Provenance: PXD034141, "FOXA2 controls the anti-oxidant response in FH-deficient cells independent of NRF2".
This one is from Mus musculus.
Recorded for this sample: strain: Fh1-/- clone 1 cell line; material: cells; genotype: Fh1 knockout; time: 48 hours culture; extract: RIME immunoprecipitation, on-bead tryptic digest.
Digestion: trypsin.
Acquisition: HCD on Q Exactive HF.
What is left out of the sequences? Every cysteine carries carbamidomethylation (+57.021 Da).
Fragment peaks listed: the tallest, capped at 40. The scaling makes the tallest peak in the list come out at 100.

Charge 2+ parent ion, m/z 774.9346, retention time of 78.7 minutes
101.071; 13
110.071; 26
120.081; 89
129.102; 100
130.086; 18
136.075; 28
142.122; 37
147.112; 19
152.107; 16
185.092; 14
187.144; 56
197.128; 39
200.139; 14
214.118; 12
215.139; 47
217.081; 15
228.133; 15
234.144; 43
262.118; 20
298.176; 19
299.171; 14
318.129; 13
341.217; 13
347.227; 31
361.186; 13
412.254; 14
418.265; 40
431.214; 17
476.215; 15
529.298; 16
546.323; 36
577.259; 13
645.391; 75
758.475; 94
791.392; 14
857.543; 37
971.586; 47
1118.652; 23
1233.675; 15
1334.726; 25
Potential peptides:
* LTTDFNVIVQALSK	99%
Molecular formula: C70H117N17O22
Monoisotopic mass: 1547.8559 Da
Explained intensity: 89%
Protein match: Lupus La protein homolog (Ssb, P32067)
Species: Mus musculus
Neutral mass: 1547.855 Da
Peak identities:
- 129.102: y(1)-18
- 758.475: y(7)
- 120.081: F immonium
- 645.391: y(6)
- 187.144: a(2)
- 215.139: b(2)
- 971.586: y(9)
- 234.144: y(2)
- 418.265: y(4)
- 197.128: b(2)-18
- 857.543: y(8)
- 546.323: y(5)
- 347.227: y(3)
- 1334.726: y(12)
- 1118.652: y(10)
- 262.118: FN internal
- 147.112: y(1)
- 298.176: b(3)-18
- 130.086: y(1)-17
- 431.214: b(4)
- 529.298: y(5)-17
- 1233.675: y(11)
- 217.081: TD internal
- 228.133: VQ internal
- 476.215: DFNV internal
- 412.254: IVQA internal
- 299.171: VQA internal
- 200.139: VQ-28 internal
- 791.392: b(7)
- 318.129: TTD internal
- 101.071: Q immonium
- 361.186: FNV internal
- 341.217: IVQ internal
- 214.118: NV internal